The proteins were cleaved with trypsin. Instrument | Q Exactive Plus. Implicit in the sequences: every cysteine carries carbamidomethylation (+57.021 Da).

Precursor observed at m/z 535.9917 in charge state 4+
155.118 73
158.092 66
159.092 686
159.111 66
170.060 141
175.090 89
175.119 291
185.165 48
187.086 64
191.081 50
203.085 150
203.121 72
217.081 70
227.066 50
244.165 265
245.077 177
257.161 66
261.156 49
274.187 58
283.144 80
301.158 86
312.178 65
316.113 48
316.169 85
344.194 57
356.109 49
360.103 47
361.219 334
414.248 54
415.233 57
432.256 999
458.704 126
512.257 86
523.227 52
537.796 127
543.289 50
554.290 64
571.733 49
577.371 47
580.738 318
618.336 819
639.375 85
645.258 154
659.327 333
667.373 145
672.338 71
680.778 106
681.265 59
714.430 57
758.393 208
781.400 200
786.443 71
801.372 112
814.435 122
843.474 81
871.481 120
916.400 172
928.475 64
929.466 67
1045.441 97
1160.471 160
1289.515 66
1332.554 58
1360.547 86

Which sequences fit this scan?
KREEEEDEDEAYWASVR (firm)

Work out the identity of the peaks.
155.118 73 ?
158.092 66 y_1-NH3
159.092 686 imm(W)
159.111 66 ?
170.060 141 ?
175.090 89 ?
175.119 291 y_1
185.165 48 ?
187.086 64 ?
191.081 50 ?
203.085 150 ?
203.121 72 ?
217.081 70 internal ED-CO
227.066 50 internal ED-H2O
244.165 265 ?
245.077 177 internal ED
257.161 66 y_2-NH3
261.156 49 ?
274.187 58 y_2
283.144 80 ?
301.158 86 y_5-NH3(2+)
312.178 65 ?
316.113 48 internal DEA
316.169 85 ?
344.194 57 y_3-NH3
356.109 49 ?
360.103 47 internal DED
361.219 334 y_3
414.248 54 b_3
415.233 57 y_4-NH3
432.256 999 y_4
458.704 126 b_7(2+)
512.257 86 ?
523.227 52 b_8(2+)
537.796 127 ?
543.289 50 b_4
554.290 64 ?
571.733 49 b_9-H2O(2+)
577.371 47 ?
580.738 318 b_9(2+)
618.336 819 y_5
639.375 85 ?
645.258 154 b_10(2+)
659.327 333 ?
667.373 145 ?
672.338 71 ?
680.778 106 b_11(2+)
681.265 59 ?
714.430 57 ?
758.393 208 ?
781.400 200 y_6
786.443 71 ?
801.372 112 b_6
814.435 122 ?
843.474 81 ?
871.481 120 ?
916.400 172 b_7
928.475 64 ?
929.466 67 ?
1045.441 97 b_8
1160.471 160 b_9
1289.515 66 b_10
1332.554 58 a_11
1360.547 86 b_11

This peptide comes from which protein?
5'-nucleotidase, cytosolic IB (NT5C1B, A0AC11BYX9), residues 278 to 294; the same sequence is also encoded elsewhere (other genes: 1).

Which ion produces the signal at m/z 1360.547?
For m/z 1360.547, the assignment is b_11: the first 11 residues (KREEEEDEDEA), charge 1+.